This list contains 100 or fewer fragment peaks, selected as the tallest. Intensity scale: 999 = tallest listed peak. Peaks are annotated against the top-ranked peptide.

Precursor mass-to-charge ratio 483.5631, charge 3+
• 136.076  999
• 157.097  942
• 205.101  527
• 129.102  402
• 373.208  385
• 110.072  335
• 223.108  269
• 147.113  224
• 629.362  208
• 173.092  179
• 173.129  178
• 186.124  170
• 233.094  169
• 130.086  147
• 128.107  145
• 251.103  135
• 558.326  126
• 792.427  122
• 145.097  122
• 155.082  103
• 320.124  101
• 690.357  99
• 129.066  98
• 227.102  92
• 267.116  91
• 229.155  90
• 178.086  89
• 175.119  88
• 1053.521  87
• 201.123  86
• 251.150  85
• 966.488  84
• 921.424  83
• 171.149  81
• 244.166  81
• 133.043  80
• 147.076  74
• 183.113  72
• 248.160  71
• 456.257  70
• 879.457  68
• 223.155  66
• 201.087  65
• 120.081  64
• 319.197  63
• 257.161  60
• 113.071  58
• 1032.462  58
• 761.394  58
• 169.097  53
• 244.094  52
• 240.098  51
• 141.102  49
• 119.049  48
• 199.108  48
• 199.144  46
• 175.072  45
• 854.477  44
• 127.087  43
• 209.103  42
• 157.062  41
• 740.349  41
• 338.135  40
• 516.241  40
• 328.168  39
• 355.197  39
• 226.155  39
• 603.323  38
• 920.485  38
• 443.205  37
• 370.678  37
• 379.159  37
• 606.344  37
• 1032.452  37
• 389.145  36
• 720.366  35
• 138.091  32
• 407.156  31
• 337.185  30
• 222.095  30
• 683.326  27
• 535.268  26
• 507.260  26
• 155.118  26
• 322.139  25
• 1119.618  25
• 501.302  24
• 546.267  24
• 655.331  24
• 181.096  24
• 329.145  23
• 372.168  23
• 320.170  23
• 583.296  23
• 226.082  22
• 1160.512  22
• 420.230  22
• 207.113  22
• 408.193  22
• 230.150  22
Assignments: Y immonium at 136.076 | a2+ at 205.101 | y1-H2O+ at 129.102 | y3+ at 373.208 | y1+ at 147.113 | y6+ at 629.362 | b2+ at 233.094 | y1-NH3+ at 130.086 | y5+ at 558.326 | y7+ at 792.427 | int(YSS-H2O) at 320.124 | y10+ at 1053.521 | y9+ at 966.488 | y8+ at 879.457 | int(AGK) at 257.161 | int(YSS) at 338.135 | y3-H2O+ at 355.197 | int(SYAG) at 379.159 | int(SYA) at 322.139 | y4+ at 501.302
Top hit: TMYSSSYAGKPEK
How sure: 99%
Molecular formula: C63H97N15O22S | Calculated monoisotopic mass: 1447.6653 Da | Precursor error: +1.5 ppm | Bond coverage: 10 of 12 | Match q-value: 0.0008 | Order not shown by the fragments: T1-M2, P11-E12

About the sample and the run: Organisms in this study: Spodoptera frugiperda and Trichoplusia ni. The peptides result from digestion with trypsin. Fragment peaks have been charge-reduced to 1+ wherever their charge could be determined.